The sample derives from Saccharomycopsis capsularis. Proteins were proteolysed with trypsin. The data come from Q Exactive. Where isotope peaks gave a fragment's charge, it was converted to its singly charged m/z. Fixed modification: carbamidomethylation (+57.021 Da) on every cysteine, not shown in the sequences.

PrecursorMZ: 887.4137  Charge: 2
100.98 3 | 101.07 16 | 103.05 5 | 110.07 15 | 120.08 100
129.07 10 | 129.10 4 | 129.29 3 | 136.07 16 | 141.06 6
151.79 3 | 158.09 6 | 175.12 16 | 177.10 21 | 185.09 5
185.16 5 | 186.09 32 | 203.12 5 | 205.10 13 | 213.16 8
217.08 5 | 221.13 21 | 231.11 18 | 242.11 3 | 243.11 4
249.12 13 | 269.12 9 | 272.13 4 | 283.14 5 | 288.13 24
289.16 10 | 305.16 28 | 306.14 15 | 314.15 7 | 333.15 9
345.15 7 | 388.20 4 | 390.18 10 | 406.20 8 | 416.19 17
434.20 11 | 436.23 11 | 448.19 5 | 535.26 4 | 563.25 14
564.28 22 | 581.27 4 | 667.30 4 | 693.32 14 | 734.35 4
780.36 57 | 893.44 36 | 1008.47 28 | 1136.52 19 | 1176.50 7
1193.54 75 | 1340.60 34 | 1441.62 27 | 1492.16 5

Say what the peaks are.
a2+ at 101.07, immonium F at 120.08, b2+ at 129.07, a3+ at 158.09, y1+ at 175.12, internal GF-CO at 177.10, b3+ at 186.09, internal GF at 205.10, internal SE at 217.08, internal FT-CO at 221.13, internal FT-H2O at 231.11, internal FT at 249.12, y2-NH3+ at 272.13, internal GFT-H2O at 288.13, y2+ at 289.16, a4+ at 305.16, internal GFT at 306.14, b4+ at 333.15, internal QFN at 390.18, a5+ at 406.20, b5-H2O+ at 416.19, b5+ at 434.20, y3+ at 436.23, b6-H2O+ at 563.25, y4+ at 564.28, b6+ at 581.27, y5+ at 693.32, y6+ at 780.36, y7+ at 893.44, y8+ at 1008.47, y9+ at 1136.52, y10-NH3+ at 1176.50, y10+ at 1193.54, y11+ at 1340.60

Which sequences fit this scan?
GAGFTFGQDISEQFNR
How sure: 0.99

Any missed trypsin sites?
There are none.

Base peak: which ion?
The ion immonium F accounts for m/z 120.08: the immonium ion of phenylalanine.

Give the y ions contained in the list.
y1, y2, y3, y4, y5, y6, y7, y8, y9, y10 and y11.